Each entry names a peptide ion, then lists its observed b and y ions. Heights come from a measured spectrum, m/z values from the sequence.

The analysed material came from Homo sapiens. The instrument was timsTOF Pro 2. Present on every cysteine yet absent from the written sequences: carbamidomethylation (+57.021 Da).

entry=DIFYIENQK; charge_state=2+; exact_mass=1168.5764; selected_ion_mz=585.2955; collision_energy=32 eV
229.118 ... 41 "b2"
275.171 ... 46 "y2"
376.187 ... 70 "b3"
389.214 ... 26 "y3"
518.257 ... 31 "y4"
539.250 ... 19 "b4"
631.341 ... 100 "y5"
794.404 ... 34 "y6"
895.420 ... 46 "b7"
941.473 ... 22 "y7"

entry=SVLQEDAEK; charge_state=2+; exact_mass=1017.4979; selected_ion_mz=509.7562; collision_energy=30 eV
276.155 ... 18 "y2"
300.192 ... 16 "b3"
347.193 ... 19 "y3"
428.250 ... 18 "b4"
462.219 ... 16 "y4"
591.262 ... 51 "y5"
719.321 ... 100 "y6"
832.405 ... 75 "y7"
931.473 ... 12 "y8"

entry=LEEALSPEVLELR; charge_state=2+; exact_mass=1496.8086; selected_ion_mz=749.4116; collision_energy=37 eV
243.134 ... 27 "b2"
288.203 ... 17 "y2"
372.177 ... 35 "b3"
417.246 ... 3 "y3"
443.214 ... 56 "b4"
530.330 ... 19 "y4"
556.298 ... 16 "b5"
629.398 ... 12 "y5"
643.330 ... 16 "b6"
758.441 ... 13 "y6"
855.493 ... 100 "y7"
942.525 ... 30 "y8"
968.494 ... 8 "b9"
1055.609 ... 15 "y9"
1126.647 ... 10 "y10"
1255.689 ... 3 "y11"

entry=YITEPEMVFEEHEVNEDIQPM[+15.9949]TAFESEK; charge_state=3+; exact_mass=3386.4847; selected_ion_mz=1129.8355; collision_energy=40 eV
378.202 ... 91 "b3"
507.245 ... 98 "b4"
864.381 ... 25 "b7"
963.449 ... 59 "b8"
1213.029 ... 100 "y20++"

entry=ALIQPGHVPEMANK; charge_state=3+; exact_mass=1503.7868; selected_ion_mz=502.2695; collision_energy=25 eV
463.233 ... 18 "y4"
491.742 ... 95 "y9++"
540.269 ... 82 "y10++"
604.298 ... 100 "y11++"
660.840 ... 89 "y12++"
689.329 ... 72 "y6"
717.404 ... 44 "b7"

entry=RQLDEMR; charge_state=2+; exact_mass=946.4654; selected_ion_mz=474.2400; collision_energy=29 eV
285.167 ... 26 "b2"
306.159 ... 58 "y2"
435.202 ... 80 "y3"
513.278 ... 63 "b4"
550.229 ... 49 "y4"
642.321 ... 41 "b5"
663.313 ... 43 "y5"
773.361 ... 100 "b6"
791.372 ... 49 "y6"

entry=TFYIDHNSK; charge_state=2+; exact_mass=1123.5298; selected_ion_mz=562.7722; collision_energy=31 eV
234.145 ... 66 "y2"
412.187 ... 43 "b3"
485.247 ... 39 "y4"
525.271 ... 41 "b4"
600.274 ... 100 "y5"
713.358 ... 20 "y6"
876.421 ... 38 "y7"
978.432 ... 20 "b8"

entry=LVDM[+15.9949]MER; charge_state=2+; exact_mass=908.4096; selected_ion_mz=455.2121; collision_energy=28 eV
328.187 ... 35 "b3"
435.202 ... 88 "y3"
582.237 ... 21 "y4"
697.264 ... 100 "y5"
796.333 ... 63 "y6"

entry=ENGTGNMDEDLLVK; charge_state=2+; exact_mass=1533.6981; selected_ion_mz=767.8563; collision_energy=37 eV
246.181 ... 100 "y2"
359.265 ... 72 "y3"
402.162 ... 66 "b4"
459.183 ... 33 "b5"
472.349 ... 84 "y4"
573.226 ... 73 "b6"
587.376 ... 72 "y5"
716.419 ... 53 "y6"
831.446 ... 41 "y7"
962.486 ... 66 "y8"
1076.529 ... 19 "y9"
1133.551 ... 62 "y10"
1291.620 ... 52 "y12"

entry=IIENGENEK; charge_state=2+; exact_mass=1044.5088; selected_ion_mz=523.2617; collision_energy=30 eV
227.175 ... 31 "b2"
276.155 ... 11 "y2"
356.218 ... 7 "b3"
390.198 ... 16 "y3"
519.241 ... 20 "y4"
576.262 ... 16 "y5"
690.305 ... 36 "y6"
819.348 ... 100 "y7"
899.411 ... 3 "b8"
932.432 ... 27 "y8"

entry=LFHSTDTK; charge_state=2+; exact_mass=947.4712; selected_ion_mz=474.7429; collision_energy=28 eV
248.160 ... 25 "y2"
261.160 ... 11 "b2"
363.187 ... 20 "y3"
398.219 ... 44 "b3"
464.235 ... 29 "y4"
485.251 ... 15 "b4"
551.267 ... 100 "y5"
586.298 ... 10 "b5"
688.326 ... 83 "y6"
701.325 ... 32 "b6"
802.373 ... 10 "b7"
835.394 ... 18 "y7"

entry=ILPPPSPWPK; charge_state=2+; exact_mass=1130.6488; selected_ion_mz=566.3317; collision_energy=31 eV
244.166 ... 46 "y2"
527.298 ... 40 "y4"
711.382 ... 43 "y6"
808.435 ... 100 "y7"
905.488 ... 50 "y8"
1018.572 ... 24 "y9"